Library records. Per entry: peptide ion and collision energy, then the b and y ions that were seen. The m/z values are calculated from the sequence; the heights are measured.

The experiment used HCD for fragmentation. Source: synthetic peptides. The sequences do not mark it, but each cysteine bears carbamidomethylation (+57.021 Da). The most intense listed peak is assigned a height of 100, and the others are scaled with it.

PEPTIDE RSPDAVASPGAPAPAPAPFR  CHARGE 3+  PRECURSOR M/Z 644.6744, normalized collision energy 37
175.119 5 y1
210.124 2 y3++
244.140 2 b2
294.169 24 y5++
313.666 4 b6++
329.687 2 y6++
349.185 5 b7++
378.214 15 y7++
392.701 4 b8++
413.732 2 y8++
419.240 17 y3
456.220 21 b4
462.259 2 y9++
469.738 5 b10++
490.277 5 y4
527.257 20 b5
553.783 2 b12++
574.814 1 y12++
587.330 70 y5
626.326 26 b6
658.367 13 y6
697.363 30 b7
755.420 100 y7
784.395 37 b8
826.457 14 y8
923.510 69 y9
938.469 20 b10
994.547 2 y10
1009.506 26 b11
1051.568 6 y11
1148.621 5 y12
1177.596 5 b13

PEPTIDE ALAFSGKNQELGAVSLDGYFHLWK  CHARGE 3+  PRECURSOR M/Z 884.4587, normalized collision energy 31
147.113 46 y1
185.128 100 b2
256.166 84 b3
333.192 42 y2
403.234 16 b4
446.276 29 y3
523.767 21 b10++
583.335 33 y4
589.803 12 y9++
608.820 39 b12++
633.319 25 y10++
730.404 27 y5
737.388 11 b15++
893.467 22 y6
917.484 16 b9
950.488 65 y7
961.486 14 b19++
1046.526 36 b10
1065.515 91 y8
1103.550 41 b21++
1125.071 13 y20++
1159.611 29 b11
1178.599 40 y9
1198.605 14 y21++
1265.631 90 y10
1287.669 31 b13
1364.700 33 y11
1435.737 13 y12
1492.758 28 y13

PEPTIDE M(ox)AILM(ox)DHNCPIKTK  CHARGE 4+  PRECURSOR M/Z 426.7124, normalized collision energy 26
147.113 18 y1
188.631 2 y3++
219.080 12 b2
248.160 28 y2
293.700 4 y5++
332.164 13 b3
333.180 20 y8+++
371.522 18 y9+++
373.715 2 y6++
376.255 48 y3
420.534 40 y10+++
430.737 12 y7++
458.229 100 y11+++
495.923 39 y12+++
499.266 22 y8++
519.602 2 y13+++
556.779 27 y9++
559.725 4 b9++
586.392 29 y5
630.297 59 y10++
686.839 98 y11++
743.381 4 y12++
860.466 4 y7

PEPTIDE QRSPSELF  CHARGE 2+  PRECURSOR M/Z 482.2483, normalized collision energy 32
166.086 39 y1
278.646 1 b5++
279.170 8 y2
285.167 3 b2
343.167 3 b6++
372.199 2 b3
556.284 8 b5
685.326 100 b6
798.410 22 b7

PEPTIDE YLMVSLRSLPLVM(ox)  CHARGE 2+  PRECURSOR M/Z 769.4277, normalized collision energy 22
166.053 33 y1
265.122 28 y2
277.155 16 b2
378.206 2 y3
408.195 10 b3
475.258 100 y4
507.264 5 b4
532.302 2 b9++
580.828 6 b10++
588.343 3 y5
594.296 1 b5
631.354 5 y11++
637.370 10 b11++
675.375 2 y6
686.905 11 b12++
831.476 4 y7
863.481 3 b7
944.560 3 y8
950.513 2 b8
1031.592 12 y9
1063.597 55 b9
1130.660 6 y10
1261.701 7 y11
1273.734 15 b11
1372.802 17 b12

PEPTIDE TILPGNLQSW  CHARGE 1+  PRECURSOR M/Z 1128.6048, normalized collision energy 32
205.097 3 y1
215.139 9 b2
292.129 4 y2
328.223 4 b3
420.188 6 y3
533.272 1 y4
596.340 7 b6
709.424 8 b7
801.389 100 y7
837.483 3 b8
914.473 23 y8

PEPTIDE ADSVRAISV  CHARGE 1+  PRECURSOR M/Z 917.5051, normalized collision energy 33
205.118 3 y2
274.103 10 b3
373.172 11 b4
529.273 21 b5
545.341 5 y5
600.310 6 b6
644.409 3 y6
713.394 18 b7
731.441 100 y7
800.426 11 b8

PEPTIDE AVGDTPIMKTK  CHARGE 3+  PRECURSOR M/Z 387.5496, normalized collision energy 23
147.113 2 y1
171.113 17 b2
248.160 2 y2
359.220 18 y6++
376.255 2 y3
409.744 26 y7++
467.257 4 y8++
495.768 100 y9++
507.296 7 y4
545.302 9 y10++
620.380 4 y5
717.433 23 y6
818.480 2 y7

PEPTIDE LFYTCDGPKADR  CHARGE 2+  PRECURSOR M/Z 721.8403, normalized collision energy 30
175.119 39 y1
261.160 58 b2
290.146 6 y2
361.183 9 y3
424.223 6 b3
459.709 15 y8++
510.232 27 y9++
586.331 9 y5
591.764 100 y10++
643.352 67 y6
665.298 45 y11++
758.379 21 y7
918.410 48 y8
1019.457 48 y9
1182.521 48 y10
1268.562 15 b11

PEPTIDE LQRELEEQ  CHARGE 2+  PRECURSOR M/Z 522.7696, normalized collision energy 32
147.076 76 y1
242.150 7 b2
276.119 5 y2
385.214 6 b6++
398.251 9 b3
449.735 6 b7++
527.294 25 b4
640.378 32 b5
769.420 100 b6
803.389 24 y6
898.463 76 b7
931.448 11 y7